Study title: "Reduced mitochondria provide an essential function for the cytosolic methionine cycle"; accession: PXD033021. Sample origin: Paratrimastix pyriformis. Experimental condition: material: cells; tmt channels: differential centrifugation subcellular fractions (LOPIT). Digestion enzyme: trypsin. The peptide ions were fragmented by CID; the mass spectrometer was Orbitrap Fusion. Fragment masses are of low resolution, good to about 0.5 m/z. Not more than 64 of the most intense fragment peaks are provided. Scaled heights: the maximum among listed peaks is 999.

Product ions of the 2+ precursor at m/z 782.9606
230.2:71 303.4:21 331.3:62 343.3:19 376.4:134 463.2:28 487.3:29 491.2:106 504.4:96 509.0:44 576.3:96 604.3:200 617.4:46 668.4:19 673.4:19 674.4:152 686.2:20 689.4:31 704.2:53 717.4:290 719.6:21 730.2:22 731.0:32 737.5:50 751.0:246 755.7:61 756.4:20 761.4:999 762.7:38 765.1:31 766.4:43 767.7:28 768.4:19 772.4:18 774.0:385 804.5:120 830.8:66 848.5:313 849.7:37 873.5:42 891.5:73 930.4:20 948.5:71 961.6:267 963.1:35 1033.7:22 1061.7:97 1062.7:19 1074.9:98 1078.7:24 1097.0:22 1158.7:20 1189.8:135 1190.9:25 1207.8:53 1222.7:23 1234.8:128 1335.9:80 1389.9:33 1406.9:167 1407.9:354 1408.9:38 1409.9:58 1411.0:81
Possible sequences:
  [TMT6plex]-TC[Carbamidomethyl]ILSSGLQK[TMT6plex] (secure, 99%)
PTMs: a TMT 6/10/11-plex tag on the N-terminus, carbamidomethylation on C2 and a TMT 6/10/11-plex tag on K10
Molecular formula: C62[13C]8H123N15[15N]2O20S
Precursor mass error: +0.4 ppm
Share of listed intensity explained: 68%
Bonds covered: 9 of 9
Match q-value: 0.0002
Observed mass: 1563.907 Da
Order taken from the database: none
Peaks accounted for: 303.4 = a1 | 331.3 = b1 | 376.4 = y1 | 463.2 = a2 | 487.3 = y2-NH3 | 491.2 = b2 | 504.4 = y2 | 576.3 = a3 | 604.3 = b3 | 617.4 = y3 | 674.4 = y4 | 689.4 = a4 | 717.4 = b4 | 761.4 = y5 | 774.0 = prec-H2O^2+ | 804.5 = b5 | 848.5 = y6 | 849.7 = y6 isotope | 873.5 = b6-H2O | 891.5 = b6 | 948.5 = b7 | 961.6 = y7 | 1033.7 = a8 | 1061.7 = b8 | 1062.7 = b8 isotope | 1074.9 = y8 | 1189.8 = b9 | 1190.9 = b9 isotope | 1234.8 = y9